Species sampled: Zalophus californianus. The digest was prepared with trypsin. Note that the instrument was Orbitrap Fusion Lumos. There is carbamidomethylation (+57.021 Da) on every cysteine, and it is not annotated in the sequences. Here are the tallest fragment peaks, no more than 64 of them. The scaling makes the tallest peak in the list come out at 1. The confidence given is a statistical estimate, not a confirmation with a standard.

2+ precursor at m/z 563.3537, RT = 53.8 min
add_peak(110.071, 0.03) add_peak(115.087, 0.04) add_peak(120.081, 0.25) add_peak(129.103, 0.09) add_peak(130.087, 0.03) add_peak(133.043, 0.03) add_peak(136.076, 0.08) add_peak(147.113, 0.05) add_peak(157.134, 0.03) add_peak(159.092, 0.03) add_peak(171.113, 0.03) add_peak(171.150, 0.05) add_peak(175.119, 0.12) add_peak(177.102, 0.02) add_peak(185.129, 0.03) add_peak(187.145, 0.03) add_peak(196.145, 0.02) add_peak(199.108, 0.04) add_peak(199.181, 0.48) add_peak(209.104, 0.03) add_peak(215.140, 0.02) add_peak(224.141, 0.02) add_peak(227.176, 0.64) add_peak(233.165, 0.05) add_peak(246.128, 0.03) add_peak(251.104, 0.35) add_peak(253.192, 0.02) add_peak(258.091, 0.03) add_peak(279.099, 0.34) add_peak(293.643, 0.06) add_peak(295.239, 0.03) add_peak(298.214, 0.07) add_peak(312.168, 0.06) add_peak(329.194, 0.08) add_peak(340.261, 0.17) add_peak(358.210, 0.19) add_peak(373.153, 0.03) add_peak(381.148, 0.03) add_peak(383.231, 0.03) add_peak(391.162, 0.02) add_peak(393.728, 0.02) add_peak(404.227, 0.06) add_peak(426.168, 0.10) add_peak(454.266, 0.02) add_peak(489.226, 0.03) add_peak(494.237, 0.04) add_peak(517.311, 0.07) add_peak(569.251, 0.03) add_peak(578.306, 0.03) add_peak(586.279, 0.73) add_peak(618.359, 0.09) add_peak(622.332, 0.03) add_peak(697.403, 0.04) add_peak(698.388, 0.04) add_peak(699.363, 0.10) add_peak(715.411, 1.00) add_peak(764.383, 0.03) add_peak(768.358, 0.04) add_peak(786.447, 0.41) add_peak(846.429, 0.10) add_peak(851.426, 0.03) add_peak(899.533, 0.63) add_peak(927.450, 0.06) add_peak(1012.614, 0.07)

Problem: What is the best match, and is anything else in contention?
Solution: ILLAPTLAASR
Match probability: 99%

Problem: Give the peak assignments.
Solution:
* 157.134 = int. LA-CO
* 171.113 = int. PT-CO
* 175.119 = y1
* 185.129 = int. LA
* 187.145 = int. TL-CO
* 199.108 = int. PT
* 199.181 = a2
* 215.140 = int. TL
* 227.176 = b2
* 298.214 = int. LLA
* 340.261 = b3
* 358.210 = y7++
* 383.231 = int. LAPT
* 393.728 = y8++
* 404.227 = y4
* 454.266 = int. PTLAA
* 517.311 = y5
* 618.359 = y6
* 697.403 = y7-H2O
* 698.388 = y7-NH3
* 715.411 = y7
* 786.447 = y8
* 899.533 = y9
* 1012.614 = y10

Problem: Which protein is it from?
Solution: Complement C4-B-like (LOC113927201, A0A6J2DQU4), residues 1014 to 1024.

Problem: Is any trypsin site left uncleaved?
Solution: None.